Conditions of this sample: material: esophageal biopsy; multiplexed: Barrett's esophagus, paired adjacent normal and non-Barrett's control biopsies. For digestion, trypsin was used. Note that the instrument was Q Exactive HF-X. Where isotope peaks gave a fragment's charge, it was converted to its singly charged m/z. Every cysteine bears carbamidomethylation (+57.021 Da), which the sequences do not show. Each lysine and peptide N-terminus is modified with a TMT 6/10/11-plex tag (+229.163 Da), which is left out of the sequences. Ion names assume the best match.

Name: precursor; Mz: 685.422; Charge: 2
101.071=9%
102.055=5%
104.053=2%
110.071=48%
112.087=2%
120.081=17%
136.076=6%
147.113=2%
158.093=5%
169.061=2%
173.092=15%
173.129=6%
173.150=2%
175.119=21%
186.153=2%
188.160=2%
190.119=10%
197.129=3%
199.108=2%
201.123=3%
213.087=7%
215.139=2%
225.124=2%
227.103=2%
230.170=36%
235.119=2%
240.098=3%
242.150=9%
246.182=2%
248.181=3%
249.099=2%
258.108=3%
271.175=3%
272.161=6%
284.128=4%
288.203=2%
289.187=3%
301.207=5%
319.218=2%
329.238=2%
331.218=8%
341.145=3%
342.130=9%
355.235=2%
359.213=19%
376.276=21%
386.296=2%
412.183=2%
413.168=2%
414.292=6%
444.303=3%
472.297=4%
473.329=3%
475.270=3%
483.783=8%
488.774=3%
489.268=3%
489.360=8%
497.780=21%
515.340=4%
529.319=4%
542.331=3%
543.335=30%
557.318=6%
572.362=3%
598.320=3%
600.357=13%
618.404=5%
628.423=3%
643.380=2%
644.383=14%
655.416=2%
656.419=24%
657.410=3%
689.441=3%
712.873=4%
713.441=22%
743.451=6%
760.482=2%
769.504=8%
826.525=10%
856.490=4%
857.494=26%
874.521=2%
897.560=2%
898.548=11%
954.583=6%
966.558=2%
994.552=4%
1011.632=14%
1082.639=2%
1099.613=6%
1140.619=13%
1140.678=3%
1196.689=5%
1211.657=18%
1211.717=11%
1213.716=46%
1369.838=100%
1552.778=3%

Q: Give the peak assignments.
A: Q immonium = 101.071, E immonium = 102.055, R-NH3 immonium = 112.087, y1-NH3 = 158.093, y1 = 175.119, whole tag = 230.170, y2-NH3 = 271.175, y2 = 288.203, a1 = 331.218, b1 = 359.213, a2 = 444.303, b2 = 472.297, b3 = 529.319, a4 = 572.362, b4 = 600.357, y5 = 657.410, b5 = 713.441, b6 = 826.525, y8 = 898.548, b7 = 954.583, y9 = 1011.632, b8 = 1082.639, precursor = 1369.838

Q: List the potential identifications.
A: EIGALLQQLR - 99%